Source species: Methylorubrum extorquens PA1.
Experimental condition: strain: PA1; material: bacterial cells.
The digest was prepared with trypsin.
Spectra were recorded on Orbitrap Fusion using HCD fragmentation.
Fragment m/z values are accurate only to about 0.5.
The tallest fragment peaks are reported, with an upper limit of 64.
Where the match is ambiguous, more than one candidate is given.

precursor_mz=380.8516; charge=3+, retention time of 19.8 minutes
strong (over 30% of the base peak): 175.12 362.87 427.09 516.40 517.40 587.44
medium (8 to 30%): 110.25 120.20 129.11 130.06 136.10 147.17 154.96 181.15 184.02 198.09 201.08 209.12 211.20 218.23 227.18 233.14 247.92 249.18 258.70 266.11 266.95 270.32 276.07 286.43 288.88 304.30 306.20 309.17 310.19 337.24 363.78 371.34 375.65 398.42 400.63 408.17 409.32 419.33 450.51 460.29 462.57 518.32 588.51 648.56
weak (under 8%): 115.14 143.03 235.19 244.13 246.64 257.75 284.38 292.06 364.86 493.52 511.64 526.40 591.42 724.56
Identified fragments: {"y1": 175.12, "y2": 306.20, "y3": 419.33, "y4": 516.40, "y5": 587.44, "y6": 724.56, "y6^2": 362.87, "y7^2": 398.42, "y8^2": 427.09, "y9^2": 462.57, "b2": 218.23, "b5^2": 209.12, "imm H": 110.25, "y4 M+1": 517.40, "y5 M+1": 588.51}
Ranking:
* GC[+57.0215]AGAHAPLMR (confidence 99%)
Modified residues: carbamidomethylation on C2
Formula: C46H77N17O13S2
Error: +0.1 ppm
Matched intensity: 45%
Cleavages seen: 9 of 10
Source protein: Pyruvate dehydrogenase [ubiquinone] (poxB, A0AAX3WMM7)
Protein positions: 214-224
Observed mass: 1139.533 Da
Residues the ladder does not order: G1-C2